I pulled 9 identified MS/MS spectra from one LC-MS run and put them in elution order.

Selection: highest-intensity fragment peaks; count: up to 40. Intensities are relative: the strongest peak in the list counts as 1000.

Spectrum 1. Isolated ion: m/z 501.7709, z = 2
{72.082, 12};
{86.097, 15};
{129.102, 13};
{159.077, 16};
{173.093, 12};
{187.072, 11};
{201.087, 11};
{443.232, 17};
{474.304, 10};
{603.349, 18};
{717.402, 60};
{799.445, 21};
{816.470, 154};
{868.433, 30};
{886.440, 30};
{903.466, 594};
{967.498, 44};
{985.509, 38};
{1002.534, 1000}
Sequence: GEGREVTRV
Match probability: 0.90
Precursor mass error: +1.8 ppm
Intensity explained: 61%
Species: Homo sapiens
Neutral mass: 1001.527 Da
Residues whose order the peaks leave open: G1-E2, G3-R4, V6-R8
Marked peaks:
{72.082, 12} immonium V;
{86.097, 15} ?;
{129.102, 13} ?;
{159.077, 16} a2;
{173.093, 12} ?;
{187.072, 11} b2;
{201.087, 11} ?;
{443.232, 17} b8^2+;
{474.304, 10} y4;
{603.349, 18} y5;
{717.402, 60} ?;
{799.445, 21} y7-NH3;
{816.470, 154} y7;
{868.433, 30} b8-NH3;
{886.440, 30} ?;
{903.466, 594} ?;
{967.498, 44} ?;
{985.509, 38} ?;
{1002.534, 1000} precursor

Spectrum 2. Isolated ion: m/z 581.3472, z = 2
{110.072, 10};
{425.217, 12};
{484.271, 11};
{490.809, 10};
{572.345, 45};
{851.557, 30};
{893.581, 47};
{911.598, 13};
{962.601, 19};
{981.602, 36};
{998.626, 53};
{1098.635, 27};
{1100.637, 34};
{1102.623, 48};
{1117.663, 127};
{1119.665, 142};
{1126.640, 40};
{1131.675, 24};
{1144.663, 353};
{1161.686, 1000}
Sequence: RLLPTRRSY
Match probability: 0.90
Precursor mass error: +1.7 ppm
Intensity explained: 54%
Species: Homo sapiens
Neutral mass: 1160.680 Da
Residues whose order the peaks leave open: R1-R6
Marked peaks:
{110.072, 10} ?;
{425.217, 12} y3;
{484.271, 11} ?;
{490.809, 10} b8^2+;
{572.345, 45} precursor-H2O^2+;
{851.557, 30} ?;
{893.581, 47} b7;
{911.598, 13} ?;
{962.601, 19} b8-H2O;
{981.602, 36} ?;
{998.626, 53} ?;
{1098.635, 27} ?;
{1100.637, 34} ?;
{1102.623, 48} ?;
{1117.663, 127} ?;
{1119.665, 142} ?;
{1126.640, 40} ?;
{1131.675, 24} ?;
{1144.663, 353} ?;
{1161.686, 1000} precursor

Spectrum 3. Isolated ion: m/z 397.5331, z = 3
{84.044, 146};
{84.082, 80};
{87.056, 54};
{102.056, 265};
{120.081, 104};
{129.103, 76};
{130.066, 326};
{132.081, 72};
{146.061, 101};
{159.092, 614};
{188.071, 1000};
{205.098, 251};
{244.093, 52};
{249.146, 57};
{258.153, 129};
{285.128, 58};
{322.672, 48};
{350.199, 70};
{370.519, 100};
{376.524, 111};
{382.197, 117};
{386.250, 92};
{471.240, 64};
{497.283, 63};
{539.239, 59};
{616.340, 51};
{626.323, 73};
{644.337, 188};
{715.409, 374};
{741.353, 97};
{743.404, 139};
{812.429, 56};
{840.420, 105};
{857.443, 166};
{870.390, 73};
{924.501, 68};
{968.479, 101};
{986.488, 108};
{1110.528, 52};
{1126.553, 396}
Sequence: RTKEEVNEW
Match probability: 0.99
Precursor mass error: +4.0 ppm
Intensity explained: 50%
Species: Homo sapiens
Neutral mass: 1189.577 Da
Residues whose order the peaks leave open: R1-T2
Marked peaks:
{84.044, 146} immonium E-H2O;
{84.082, 80} immonium K-NH3;
{87.056, 54} immonium N;
{102.056, 265} immonium E;
{120.081, 104} ?;
{129.103, 76} ?;
{130.066, 326} ?;
{132.081, 72} ?;
{146.061, 101} ?;
{159.092, 614} immonium W;
{188.071, 1000} ?;
{205.098, 251} y1;
{244.093, 52} ?;
{249.146, 57} b4-H2O^2+;
{258.153, 129} b2;
{285.128, 58} ?;
{322.672, 48} b5^2+;
{350.199, 70} ?;
{370.519, 100} ?;
{376.524, 111} ?;
{382.197, 117} ?;
{386.250, 92} b3;
{471.240, 64} ?;
{497.283, 63} b4-H2O;
{539.239, 59} ?;
{616.340, 51} a5;
{626.323, 73} b5-H2O;
{644.337, 188} b5;
{715.409, 374} a6;
{741.353, 97} ?;
{743.404, 139} b6;
{812.429, 56} ?;
{840.420, 105} b7-NH3;
{857.443, 166} b7;
{870.390, 73} ?;
{924.501, 68} ?;
{968.479, 101} b8-H2O;
{986.488, 108} b8;
{1110.528, 52} ?;
{1126.553, 396} ?

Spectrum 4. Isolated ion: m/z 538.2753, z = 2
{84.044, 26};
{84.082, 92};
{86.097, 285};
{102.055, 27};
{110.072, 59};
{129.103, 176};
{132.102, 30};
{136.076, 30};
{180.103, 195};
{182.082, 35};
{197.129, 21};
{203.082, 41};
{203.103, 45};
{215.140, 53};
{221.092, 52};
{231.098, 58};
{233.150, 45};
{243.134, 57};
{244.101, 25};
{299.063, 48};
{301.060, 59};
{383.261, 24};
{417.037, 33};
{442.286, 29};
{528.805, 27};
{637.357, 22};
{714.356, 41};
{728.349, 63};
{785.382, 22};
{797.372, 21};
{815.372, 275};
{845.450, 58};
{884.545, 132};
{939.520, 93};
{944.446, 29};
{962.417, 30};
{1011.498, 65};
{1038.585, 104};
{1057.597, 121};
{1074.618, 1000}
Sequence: TEAHFKETL
Match probability: 0.99
Precursor mass error: +1.4 ppm
Intensity explained: 24%
Species: Homo sapiens
Neutral mass: 1074.536 Da
Residues whose order the peaks leave open: T1-E2, A3-H4, F5-K6
Marked peaks:
{84.044, 26} immonium E-H2O;
{84.082, 92} immonium K-NH3;
{86.097, 285} immonium L/I;
{102.055, 27} immonium E;
{110.072, 59} immonium H;
{129.103, 176} ?;
{132.102, 30} y1;
{136.076, 30} ?;
{180.103, 195} ?;
{182.082, 35} ?;
{197.129, 21} ?;
{203.082, 41} ?;
{203.103, 45} a2;
{215.140, 53} y2-H2O;
{221.092, 52} ?;
{231.098, 58} b2;
{233.150, 45} y2;
{243.134, 57} ?;
{244.101, 25} ?;
{299.063, 48} ?;
{301.060, 59} ?;
{383.261, 24} ?;
{417.037, 33} ?;
{442.286, 29} ?;
{528.805, 27} ?;
{637.357, 22} y5;
{714.356, 41} b6;
{728.349, 63} ?;
{785.382, 22} ?;
{797.372, 21} ?;
{815.372, 275} ?;
{845.450, 58} y7;
{884.545, 132} ?;
{939.520, 93} ?;
{944.446, 29} b8;
{962.417, 30} ?;
{1011.498, 65} ?;
{1038.585, 104} ?;
{1057.597, 121} ?;
{1074.618, 1000} ?

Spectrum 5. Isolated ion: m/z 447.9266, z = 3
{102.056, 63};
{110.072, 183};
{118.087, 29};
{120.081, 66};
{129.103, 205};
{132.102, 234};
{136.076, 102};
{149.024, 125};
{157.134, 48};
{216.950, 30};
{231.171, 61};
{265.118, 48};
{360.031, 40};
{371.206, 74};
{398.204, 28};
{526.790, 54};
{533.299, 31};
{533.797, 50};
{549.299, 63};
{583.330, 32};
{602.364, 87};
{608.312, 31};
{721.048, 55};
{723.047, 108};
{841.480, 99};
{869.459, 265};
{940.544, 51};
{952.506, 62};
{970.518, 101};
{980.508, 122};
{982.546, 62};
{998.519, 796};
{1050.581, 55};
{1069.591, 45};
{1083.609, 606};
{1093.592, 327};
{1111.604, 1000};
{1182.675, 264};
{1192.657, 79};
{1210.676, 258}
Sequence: RVYQKGHELVL
Match probability: 0.90
Could also be: VAPTSAEKVDLVL [0.05]
Precursor mass error: +1.1 ppm
Intensity explained: 69%
Species: Homo sapiens
Neutral mass: 1340.758 Da
Residues whose order the peaks leave open: R1-E8
Marked peaks (top candidate):
{102.056, 63} immonium E;
{110.072, 183} immonium H;
{118.087, 29} ?;
{120.081, 66} ?;
{129.103, 205} ?;
{132.102, 234} y1;
{136.076, 102} immonium Y;
{149.024, 125} ?;
{157.134, 48} ?;
{216.950, 30} ?;
{231.171, 61} y2;
{265.118, 48} ?;
{360.031, 40} ?;
{371.206, 74} ?;
{398.204, 28} ?;
{526.790, 54} ?;
{533.299, 31} ?;
{533.797, 50} ?;
{549.299, 63} ?;
{583.330, 32} ?;
{602.364, 87} ?;
{608.312, 31} ?;
{721.048, 55} ?;
{723.047, 108} ?;
{841.480, 99} ?;
{869.459, 265} ?;
{940.544, 51} ?;
{952.506, 62} ?;
{970.518, 101} a8;
{980.508, 122} b8-H2O;
{982.546, 62} ?;
{998.519, 796} b8;
{1050.581, 55} ?;
{1069.591, 45} ?;
{1083.609, 606} a9;
{1093.592, 327} b9-H2O;
{1111.604, 1000} b9;
{1182.675, 264} a10;
{1192.657, 79} b10-H2O;
{1210.676, 258} b10

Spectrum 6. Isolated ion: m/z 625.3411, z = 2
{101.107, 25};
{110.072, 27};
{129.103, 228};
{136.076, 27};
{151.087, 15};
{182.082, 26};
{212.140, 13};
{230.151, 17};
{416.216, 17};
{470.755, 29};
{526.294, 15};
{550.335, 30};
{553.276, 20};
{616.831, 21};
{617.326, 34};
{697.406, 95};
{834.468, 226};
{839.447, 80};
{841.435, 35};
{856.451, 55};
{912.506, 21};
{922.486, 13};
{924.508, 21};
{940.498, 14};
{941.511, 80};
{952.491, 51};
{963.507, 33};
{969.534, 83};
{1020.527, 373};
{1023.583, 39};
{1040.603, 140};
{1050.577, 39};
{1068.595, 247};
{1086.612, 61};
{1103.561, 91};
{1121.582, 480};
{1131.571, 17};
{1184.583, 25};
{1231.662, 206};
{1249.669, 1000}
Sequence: KTGEHFRLVY
Match probability: 0.99
Precursor mass error: +4.9 ppm
Intensity explained: 76%
Neutral mass: 1248.668 Da
Residues whose order the peaks leave open: none
Marked peaks:
{101.107, 25} a1;
{110.072, 27} immonium H;
{129.103, 228} ?;
{136.076, 27} immonium Y;
{151.087, 15} ?;
{182.082, 26} y1;
{212.140, 13} b2-H2O;
{230.151, 17} b2;
{416.216, 17} b4;
{470.755, 29} ?;
{526.294, 15} b9-NH3^2+;
{550.335, 30} y4;
{553.276, 20} b5;
{616.831, 21} precursor-NH3^2+;
{617.326, 34} ?;
{697.406, 95} y5;
{834.468, 226} y6;
{839.447, 80} ?;
{841.435, 35} ?;
{856.451, 55} b7;
{912.506, 21} ?;
{922.486, 13} ?;
{924.508, 21} ?;
{940.498, 14} ?;
{941.511, 80} ?;
{952.491, 51} ?;
{963.507, 33} y7;
{969.534, 83} b8;
{1020.527, 373} y8;
{1023.583, 39} ?;
{1040.603, 140} a9;
{1050.577, 39} b9-H2O;
{1068.595, 247} b9;
{1086.612, 61} ?;
{1103.561, 91} y9-H2O;
{1121.582, 480} y9;
{1131.571, 17} ?;
{1184.583, 25} ?;
{1231.662, 206} ?;
{1249.669, 1000} precursor

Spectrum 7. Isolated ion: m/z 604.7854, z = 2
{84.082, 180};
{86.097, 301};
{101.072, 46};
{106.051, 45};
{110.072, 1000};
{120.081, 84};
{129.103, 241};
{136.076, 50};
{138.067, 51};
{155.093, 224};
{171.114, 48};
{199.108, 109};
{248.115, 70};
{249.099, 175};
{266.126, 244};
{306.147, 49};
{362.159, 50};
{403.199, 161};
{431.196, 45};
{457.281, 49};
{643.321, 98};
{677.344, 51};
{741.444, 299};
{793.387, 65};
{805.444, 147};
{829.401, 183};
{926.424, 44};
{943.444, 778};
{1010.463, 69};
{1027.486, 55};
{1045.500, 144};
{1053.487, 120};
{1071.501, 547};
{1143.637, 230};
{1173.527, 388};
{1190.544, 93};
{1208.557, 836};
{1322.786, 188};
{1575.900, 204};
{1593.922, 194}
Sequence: HQNWARFSY
Match probability: 0.99
Precursor mass error: +3.3 ppm
Intensity explained: 57%
Species: Homo sapiens
Neutral mass: 1207.556 Da
Residues whose order the peaks leave open: A5-R6, F7-S8
Marked peaks:
{84.082, 180} ?;
{86.097, 301} ?;
{101.072, 46} immonium Q;
{106.051, 45} ?;
{110.072, 1000} immonium H;
{120.081, 84} immonium F;
{129.103, 241} ?;
{136.076, 50} immonium Y;
{138.067, 51} ?;
{155.093, 224} ?;
{171.114, 48} ?;
{199.108, 109} ?;
{248.115, 70} b2-H2O;
{249.099, 175} b2-NH3;
{266.126, 244} b2;
{306.147, 49} ?;
{362.159, 50} b3-H2O;
{403.199, 161} ?;
{431.196, 45} ?;
{457.281, 49} ?;
{643.321, 98} y5;
{677.344, 51} ?;
{741.444, 299} ?;
{793.387, 65} b6;
{805.444, 147} ?;
{829.401, 183} y6;
{926.424, 44} y7-NH3;
{943.444, 778} y7;
{1010.463, 69} b8-NH3;
{1027.486, 55} b8;
{1045.500, 144} ?;
{1053.487, 120} y8-H2O;
{1071.501, 547} y8;
{1143.637, 230} ?;
{1173.527, 388} ?;
{1190.544, 93} ?;
{1208.557, 836} precursor;
{1322.786, 188} ?;
{1575.900, 204} ?;
{1593.922, 194} ?

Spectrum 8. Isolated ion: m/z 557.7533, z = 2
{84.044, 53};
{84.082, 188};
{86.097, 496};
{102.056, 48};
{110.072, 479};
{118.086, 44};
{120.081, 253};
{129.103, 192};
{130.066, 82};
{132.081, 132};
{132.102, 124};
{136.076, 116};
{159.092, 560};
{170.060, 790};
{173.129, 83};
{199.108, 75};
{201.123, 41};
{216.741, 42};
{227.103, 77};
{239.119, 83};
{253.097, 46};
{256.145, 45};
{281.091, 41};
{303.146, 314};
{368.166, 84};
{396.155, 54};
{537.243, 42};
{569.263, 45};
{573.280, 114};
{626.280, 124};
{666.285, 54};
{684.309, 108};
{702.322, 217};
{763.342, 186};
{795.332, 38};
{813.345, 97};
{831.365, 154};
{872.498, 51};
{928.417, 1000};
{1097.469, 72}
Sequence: WPEEGNVHF
Match probability: 0.99
Precursor mass error: +3.7 ppm
Intensity explained: 53%
Species: Homo sapiens
Neutral mass: 1113.492 Da
Residues whose order the peaks leave open: G5-V7, H8-F9
Marked peaks:
{84.044, 53} immonium E-H2O;
{84.082, 188} ?;
{86.097, 496} ?;
{102.056, 48} immonium E;
{110.072, 479} immonium H;
{118.086, 44} ?;
{120.081, 253} immonium F;
{129.103, 192} ?;
{130.066, 82} ?;
{132.081, 132} ?;
{132.102, 124} ?;
{136.076, 116} ?;
{159.092, 560} immonium W;
{170.060, 790} ?;
{173.129, 83} ?;
{199.108, 75} int. PE-CO;
{201.123, 41} ?;
{216.741, 42} ?;
{227.103, 77} int. PE;
{239.119, 83} ?;
{253.097, 46} ?;
{256.145, 45} a2;
{281.091, 41} ?;
{303.146, 314} y2;
{368.166, 84} ?;
{396.155, 54} ?;
{537.243, 42} ?;
{569.263, 45} ?;
{573.280, 114} y5;
{626.280, 124} int. PEEGNV;
{666.285, 54} ?;
{684.309, 108} y6-H2O;
{702.322, 217} y6;
{763.342, 186} ?;
{795.332, 38} b7-NH3;
{813.345, 97} ?;
{831.365, 154} y7;
{872.498, 51} ?;
{928.417, 1000} y8;
{1097.469, 72} ?

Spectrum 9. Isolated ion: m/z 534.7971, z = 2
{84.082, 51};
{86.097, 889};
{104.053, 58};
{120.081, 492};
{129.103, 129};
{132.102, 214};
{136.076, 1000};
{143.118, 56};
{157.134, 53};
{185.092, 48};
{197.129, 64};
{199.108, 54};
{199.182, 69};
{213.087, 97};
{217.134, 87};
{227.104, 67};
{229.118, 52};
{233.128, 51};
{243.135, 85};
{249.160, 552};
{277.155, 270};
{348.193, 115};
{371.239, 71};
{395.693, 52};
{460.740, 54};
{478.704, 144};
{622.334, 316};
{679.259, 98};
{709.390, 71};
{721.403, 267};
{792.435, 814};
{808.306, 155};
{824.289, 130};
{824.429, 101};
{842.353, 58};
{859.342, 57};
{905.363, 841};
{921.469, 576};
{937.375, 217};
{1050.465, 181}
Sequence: YLAVGNYRL
Match probability: 0.99
Precursor mass error: +3.1 ppm
Intensity explained: 51%
Species: Homo sapiens
Neutral mass: 1067.580 Da
Residues whose order the peaks leave open: Y1-L2, G5-R8
Marked peaks:
{84.082, 51} ?;
{86.097, 889} immonium L/I;
{104.053, 58} ?;
{120.081, 492} ?;
{129.103, 129} ?;
{132.102, 214} y1;
{136.076, 1000} immonium Y;
{143.118, 56} ?;
{157.134, 53} ?;
{185.092, 48} ?;
{197.129, 64} ?;
{199.108, 54} ?;
{199.182, 69} ?;
{213.087, 97} ?;
{217.134, 87} ?;
{227.104, 67} ?;
{229.118, 52} ?;
{233.128, 51} ?;
{243.135, 85} ?;
{249.160, 552} a2;
{277.155, 270} b2;
{348.193, 115} b3;
{371.239, 71} ?;
{395.693, 52} ?;
{460.740, 54} b8-NH3^2+;
{478.704, 144} ?;
{622.334, 316} y5;
{679.259, 98} ?;
{709.390, 71} ?;
{721.403, 267} y6;
{792.435, 814} y7;
{808.306, 155} ?;
{824.289, 130} ?;
{824.429, 101} ?;
{842.353, 58} ?;
{859.342, 57} ?;
{905.363, 841} ?;
{921.469, 576} ?;
{937.375, 217} ?;
{1050.465, 181} ?

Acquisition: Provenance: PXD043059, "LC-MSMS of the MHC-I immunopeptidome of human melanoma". Organism of origin: Homo sapiens. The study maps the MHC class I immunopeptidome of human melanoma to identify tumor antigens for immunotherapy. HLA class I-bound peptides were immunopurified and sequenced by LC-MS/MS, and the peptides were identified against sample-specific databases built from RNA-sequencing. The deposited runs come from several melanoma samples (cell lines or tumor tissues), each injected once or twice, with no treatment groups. Sample details: extract: MHC class I immunoprecipitated peptides. Data were acquired on peptides that had not been treated with a protease. Acquired on orbitrap.